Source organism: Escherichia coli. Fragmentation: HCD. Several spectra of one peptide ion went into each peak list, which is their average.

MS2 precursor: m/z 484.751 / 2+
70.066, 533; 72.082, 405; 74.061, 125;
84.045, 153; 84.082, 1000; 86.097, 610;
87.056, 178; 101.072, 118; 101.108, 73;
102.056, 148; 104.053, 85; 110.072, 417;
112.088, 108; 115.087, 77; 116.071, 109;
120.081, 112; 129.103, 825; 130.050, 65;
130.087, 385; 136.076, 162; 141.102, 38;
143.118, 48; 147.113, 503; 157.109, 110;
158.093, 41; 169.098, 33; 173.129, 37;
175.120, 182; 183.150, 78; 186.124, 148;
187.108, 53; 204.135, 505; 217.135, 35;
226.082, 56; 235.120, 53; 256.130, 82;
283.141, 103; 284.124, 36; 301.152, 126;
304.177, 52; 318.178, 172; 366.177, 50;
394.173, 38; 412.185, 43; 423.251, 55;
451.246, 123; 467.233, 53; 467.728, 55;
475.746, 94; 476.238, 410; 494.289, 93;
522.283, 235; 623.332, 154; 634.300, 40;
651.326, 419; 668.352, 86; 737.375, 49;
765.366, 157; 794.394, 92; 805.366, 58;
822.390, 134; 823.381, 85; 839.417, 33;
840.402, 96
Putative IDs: {"RFFAENGK": "near certain, 99%"}
Formula: C44H65N13O12
Calculated mass: 967.4876 Da
Share of listed intensity explained: 63%
Bond coverage: 6 of 7
Identified fragments: immonium E-H2O 84.045, immonium K-NH3 84.082, immonium N 87.056, immonium K 101.108, immonium E 102.056, immonium R-NH3 112.088, immonium F 120.081, y1-H2O 129.103, y1-NH3 130.087, y1 147.113, y2-H2O 186.124, y2-NH3 187.108, y2 204.135, y3-NH3 301.152, b2 304.177, y3 318.178, internal FFA 366.177, a3 423.251, b3 451.246, prec-H2O 2+ 475.746, prec-NH3 2+ 476.238, a4 494.289, b4 522.283, a5 623.332, b5-NH3 634.300, b5 651.326, a6 737.375, b6 765.366, a7 794.394, b7-NH3 805.366, b7 822.390, b7 isotope 823.381